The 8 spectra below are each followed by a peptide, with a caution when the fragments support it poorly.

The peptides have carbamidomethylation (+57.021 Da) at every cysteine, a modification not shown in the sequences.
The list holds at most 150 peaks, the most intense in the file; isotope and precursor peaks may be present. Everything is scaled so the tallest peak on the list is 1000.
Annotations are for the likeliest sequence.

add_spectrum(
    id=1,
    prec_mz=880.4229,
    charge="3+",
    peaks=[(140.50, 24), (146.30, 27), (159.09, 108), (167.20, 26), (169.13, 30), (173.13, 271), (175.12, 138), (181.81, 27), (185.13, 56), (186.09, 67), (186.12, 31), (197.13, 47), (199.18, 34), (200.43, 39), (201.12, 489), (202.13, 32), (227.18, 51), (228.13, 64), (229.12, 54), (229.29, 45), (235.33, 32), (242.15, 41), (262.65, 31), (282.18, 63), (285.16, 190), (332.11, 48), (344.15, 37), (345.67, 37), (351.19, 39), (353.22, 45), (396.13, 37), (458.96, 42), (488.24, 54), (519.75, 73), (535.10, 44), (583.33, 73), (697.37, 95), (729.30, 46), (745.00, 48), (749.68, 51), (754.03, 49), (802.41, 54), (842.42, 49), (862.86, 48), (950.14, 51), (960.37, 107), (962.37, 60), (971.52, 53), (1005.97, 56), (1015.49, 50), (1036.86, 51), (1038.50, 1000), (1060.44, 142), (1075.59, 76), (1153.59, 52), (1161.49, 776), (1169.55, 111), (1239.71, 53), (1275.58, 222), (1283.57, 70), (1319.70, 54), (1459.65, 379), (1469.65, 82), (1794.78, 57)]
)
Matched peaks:
- 175.12: y1
- 583.33: y5
- 697.37: y6
- 1038.50: y9
- 519.75: y9++
- 1169.55: y10
- 1283.57: y11
- 1469.65: y12
- 1005.97: y18++
- 842.42: b8
- 228.13: internal-GGL
- 285.16: internal-NGL
- 332.11: internal-TDD
- 344.15: internal-DDL
- 159.09: W immonium
First choice: ATDDLINVTGGLWNMPEDNGLHTR
Estimated confidence: 0.90
Calculated monoisotopic mass: 2638.2446 Da; Mass error: +0.9 ppm; Matched intensity: 34%; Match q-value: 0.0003

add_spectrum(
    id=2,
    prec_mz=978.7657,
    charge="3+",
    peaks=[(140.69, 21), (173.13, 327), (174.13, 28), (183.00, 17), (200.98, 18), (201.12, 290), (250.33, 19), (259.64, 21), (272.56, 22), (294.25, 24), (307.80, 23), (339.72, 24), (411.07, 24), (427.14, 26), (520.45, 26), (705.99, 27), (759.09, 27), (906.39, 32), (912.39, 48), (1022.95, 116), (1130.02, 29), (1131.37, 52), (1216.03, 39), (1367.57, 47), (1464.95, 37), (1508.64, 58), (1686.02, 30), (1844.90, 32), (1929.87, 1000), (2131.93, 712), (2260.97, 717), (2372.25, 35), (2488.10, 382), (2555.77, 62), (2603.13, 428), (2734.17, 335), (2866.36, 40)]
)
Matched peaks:
- 1929.87: y17
- 1022.95: y18++
- 2131.93: y19
- 2260.97: y20
- 1216.03: y22++
- 2488.10: y23
- 2603.13: y24
- 2734.17: y25
- 201.12: b2
- 173.13: a2
- 174.13: a2 M+1
First choice: TVMDGGLESDGPNMTENGLEDESRPQR
Estimated confidence: 0.90
Calculated monoisotopic mass: 2933.2767 Da; Mass error: -0.5 ppm; Matched intensity: 84%; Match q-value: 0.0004

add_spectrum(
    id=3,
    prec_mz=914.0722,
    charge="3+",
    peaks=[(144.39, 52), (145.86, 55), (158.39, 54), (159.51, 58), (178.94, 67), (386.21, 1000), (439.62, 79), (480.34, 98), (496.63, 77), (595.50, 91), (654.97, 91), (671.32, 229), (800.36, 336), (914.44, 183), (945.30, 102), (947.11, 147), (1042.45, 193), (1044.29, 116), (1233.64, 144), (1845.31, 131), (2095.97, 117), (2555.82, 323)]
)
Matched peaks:
- 386.21: y4
- 671.32: y7
- 800.36: y8
- 1042.45: b10
First choice: AGGVEQEQNEPVAEGTESQENGNPGGR
Estimated confidence: 0.60

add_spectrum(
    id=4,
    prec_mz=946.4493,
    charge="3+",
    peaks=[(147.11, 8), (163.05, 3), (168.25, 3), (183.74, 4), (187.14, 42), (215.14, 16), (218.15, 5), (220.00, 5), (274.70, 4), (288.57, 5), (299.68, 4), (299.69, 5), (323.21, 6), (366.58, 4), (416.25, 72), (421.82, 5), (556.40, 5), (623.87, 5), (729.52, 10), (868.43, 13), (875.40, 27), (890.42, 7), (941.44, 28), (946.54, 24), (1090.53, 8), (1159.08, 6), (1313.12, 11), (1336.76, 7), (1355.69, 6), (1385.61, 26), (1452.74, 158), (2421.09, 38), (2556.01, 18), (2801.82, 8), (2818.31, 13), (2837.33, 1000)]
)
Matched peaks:
- 147.11: y1
- 218.15: y2
- 416.25: y4
- 1355.69: y13
- 1452.74: y14
- 868.43: y17++
- 215.14: b2
- 1385.61: b12
- 187.14: a2
- 2837.33: precursor
- 323.21: internal-PPK
First choice: TLEENKEEEGPEPPKAEAQEGEPTAK
Estimated confidence: 0.60

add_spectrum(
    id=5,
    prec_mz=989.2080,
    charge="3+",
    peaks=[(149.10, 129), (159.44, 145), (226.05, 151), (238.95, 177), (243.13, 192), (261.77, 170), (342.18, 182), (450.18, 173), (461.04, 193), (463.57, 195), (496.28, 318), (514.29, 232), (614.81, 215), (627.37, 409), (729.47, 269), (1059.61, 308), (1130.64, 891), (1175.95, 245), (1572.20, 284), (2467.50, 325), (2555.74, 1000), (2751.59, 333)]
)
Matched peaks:
- 1059.61: y11
- 1130.64: y12
- 514.29: b5
- 627.37: b6
- 496.28: b5-H2O
First choice: TVLEALPVATPGASAETAGVAPTASTAVATIK
Estimated confidence: 0.60

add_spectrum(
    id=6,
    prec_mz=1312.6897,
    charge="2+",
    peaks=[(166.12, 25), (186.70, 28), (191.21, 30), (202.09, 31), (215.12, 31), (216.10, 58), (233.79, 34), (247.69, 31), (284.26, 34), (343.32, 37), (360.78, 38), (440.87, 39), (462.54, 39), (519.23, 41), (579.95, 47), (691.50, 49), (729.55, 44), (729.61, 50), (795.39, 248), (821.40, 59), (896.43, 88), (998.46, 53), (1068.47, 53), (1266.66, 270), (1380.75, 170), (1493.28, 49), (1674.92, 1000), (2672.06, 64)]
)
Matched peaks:
- 795.39: y7
- 896.43: y8
- 1266.66: y12
- 1674.92: y16
- 216.10: b2
- 821.40: b7
First choice: SQVTEYLEPVVLGTVITPTEYTGK
Estimated confidence: 0.90
Calculated monoisotopic mass: 2623.3633 Da; Mass error: +0.6 ppm; Matched intensity: 63%; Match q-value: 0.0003

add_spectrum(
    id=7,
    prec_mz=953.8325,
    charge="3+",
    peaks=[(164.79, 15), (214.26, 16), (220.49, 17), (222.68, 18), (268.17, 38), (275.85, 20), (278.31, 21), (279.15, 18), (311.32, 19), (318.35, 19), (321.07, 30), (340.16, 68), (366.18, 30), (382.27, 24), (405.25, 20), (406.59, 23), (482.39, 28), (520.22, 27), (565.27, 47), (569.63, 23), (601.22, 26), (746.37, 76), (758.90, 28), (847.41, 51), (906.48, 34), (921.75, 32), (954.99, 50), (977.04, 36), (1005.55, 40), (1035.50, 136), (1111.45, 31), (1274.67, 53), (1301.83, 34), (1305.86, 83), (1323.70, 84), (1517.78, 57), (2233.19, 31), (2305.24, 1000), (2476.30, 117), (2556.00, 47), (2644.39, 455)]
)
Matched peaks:
- 746.37: y7
- 847.41: y8
- 1035.50: y10
- 758.90: y15++
- 2305.24: y24
- 2476.30: y26
- 2644.39: y28
- 366.18: b5-H2O
- 268.17: internal-PAV
- 340.16: internal-PAGN
First choice: GSAPAGNPGAAGPPLKPAVTLTSTPTQGESK
Estimated confidence: 0.60

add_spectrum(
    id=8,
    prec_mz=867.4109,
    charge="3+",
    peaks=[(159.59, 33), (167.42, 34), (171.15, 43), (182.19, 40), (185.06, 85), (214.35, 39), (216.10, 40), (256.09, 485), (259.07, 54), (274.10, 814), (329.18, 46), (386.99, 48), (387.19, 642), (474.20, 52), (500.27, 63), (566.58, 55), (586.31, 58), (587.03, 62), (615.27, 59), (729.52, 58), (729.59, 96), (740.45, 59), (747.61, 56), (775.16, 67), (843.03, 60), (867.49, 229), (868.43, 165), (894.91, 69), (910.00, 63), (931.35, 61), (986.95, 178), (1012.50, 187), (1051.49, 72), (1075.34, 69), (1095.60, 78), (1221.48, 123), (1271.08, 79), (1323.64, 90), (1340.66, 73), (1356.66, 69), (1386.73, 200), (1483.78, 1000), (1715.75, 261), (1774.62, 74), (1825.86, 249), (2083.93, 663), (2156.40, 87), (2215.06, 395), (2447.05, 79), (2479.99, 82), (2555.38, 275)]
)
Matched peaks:
- 1012.50: y9
- 1340.66: y12
- 1825.86: y17
- 986.95: y18++
- 274.10: b3
- 387.19: b4
- 500.27: b5
- 1323.64: y12-NH3
- 2083.93: y19-NH3
- 185.06: b2-H2O
- 256.09: b3-H2O
- 216.10: internal-QS
- 329.18: internal-SQL
First choice: DSALIQM(+15.99)ADGNQSQLAMNHLNGQK
Estimated confidence: 0.90
Calculated monoisotopic mass: 2599.2119 Da; Mass error: -0.4 ppm; Matched intensity: 45%; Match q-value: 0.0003

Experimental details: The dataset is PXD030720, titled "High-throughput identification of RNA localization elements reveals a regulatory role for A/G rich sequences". This sample is of Mus musculus origin. Protein cleavage by trypsin. Mass spectrometer used: Q Exactive HF. Fragments with a clear isotope pattern were recalculated as singly charged ions.